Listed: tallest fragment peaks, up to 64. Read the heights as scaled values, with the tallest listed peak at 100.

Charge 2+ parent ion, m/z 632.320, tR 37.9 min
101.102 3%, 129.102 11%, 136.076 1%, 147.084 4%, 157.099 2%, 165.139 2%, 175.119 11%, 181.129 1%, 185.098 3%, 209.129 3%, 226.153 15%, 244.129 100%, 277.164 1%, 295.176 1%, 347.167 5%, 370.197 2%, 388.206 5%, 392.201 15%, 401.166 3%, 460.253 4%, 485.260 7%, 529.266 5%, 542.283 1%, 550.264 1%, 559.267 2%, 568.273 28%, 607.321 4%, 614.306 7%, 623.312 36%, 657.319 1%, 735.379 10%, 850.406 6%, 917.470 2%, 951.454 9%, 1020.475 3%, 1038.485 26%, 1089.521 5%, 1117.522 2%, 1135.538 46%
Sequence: unidentified
Observed mass: 1262.625 Da

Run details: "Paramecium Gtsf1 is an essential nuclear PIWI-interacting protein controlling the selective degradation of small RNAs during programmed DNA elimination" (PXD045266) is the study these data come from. The sample was prepared from Paramecium triaurelia. Conditions of this sample: strain: 51; material: whole cells; time: about 1.5 h before onset of autogamy; extract: anti-FLAG immunoprecipitation. Proteolysis: trypsin. Acquired on LTQ Orbitrap Elite.